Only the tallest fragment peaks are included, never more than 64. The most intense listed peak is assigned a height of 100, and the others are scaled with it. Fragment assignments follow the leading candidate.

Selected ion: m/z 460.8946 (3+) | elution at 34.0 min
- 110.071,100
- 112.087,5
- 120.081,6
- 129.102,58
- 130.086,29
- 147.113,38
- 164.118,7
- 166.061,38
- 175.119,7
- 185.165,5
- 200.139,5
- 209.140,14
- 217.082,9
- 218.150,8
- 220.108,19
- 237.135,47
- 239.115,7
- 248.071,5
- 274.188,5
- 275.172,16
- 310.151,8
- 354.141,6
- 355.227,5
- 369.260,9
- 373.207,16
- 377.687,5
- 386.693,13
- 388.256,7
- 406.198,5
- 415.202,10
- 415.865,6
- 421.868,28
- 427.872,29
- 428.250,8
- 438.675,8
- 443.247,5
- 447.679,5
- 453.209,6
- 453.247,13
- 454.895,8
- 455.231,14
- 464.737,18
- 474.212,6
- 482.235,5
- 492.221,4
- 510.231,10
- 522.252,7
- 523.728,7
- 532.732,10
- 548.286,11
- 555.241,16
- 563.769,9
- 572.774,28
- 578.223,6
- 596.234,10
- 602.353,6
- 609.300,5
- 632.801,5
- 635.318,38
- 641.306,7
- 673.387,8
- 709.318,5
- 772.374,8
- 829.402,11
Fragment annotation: 147.113 (y1), 218.150 (y2), 275.172 (y3), 388.256 (y4), 548.286 (y5), 635.318 (y6), 772.374 (y7), 386.693 (y7++), 829.402 (y8), 415.202 (y8++), 464.737 (y9++), 522.252 (y10++), 572.774 (y11++), 641.306 (y12++), 427.872 (y12+++), 237.135 (b2), 453.209 (b4), 609.300 (b6), 129.102 (y1-H2O), 130.086 (y1-NH3), 200.139 (y2-H2O), 377.687 (y7-H2O++), 406.198 (y8-H2O++), 563.769 (y11-H2O++), 209.140 (a2), 454.895 (prec-H2O+++), 217.082 (TD internal), 239.115 (HT internal), 248.071 (SC(+57.02) internal), 354.141 (HTD internal), 110.071 (H immonium)
Rank 1: VHTDVGHSC(+57.02)IGAK, probability 99%
PTMs: carbamidomethylation on C9
Explained intensity: 64%
Backbone bonds with an ion: 12 of 12
Protein match: GTP diphosphokinase (GQ588_08920, A0A857DK40)
Residues: 412-424
Protein's organism: Dehalobacter restrictus
Neutral mass: 1379.662 Da
Residues whose order the peaks leave open: none

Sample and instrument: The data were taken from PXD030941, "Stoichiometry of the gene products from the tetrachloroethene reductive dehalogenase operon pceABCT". Species sampled: Dehalobacter restrictus. Digestion enzyme: trypsin. Recorded with HCD fragmentation (instrument: Orbitrap Exploris 480).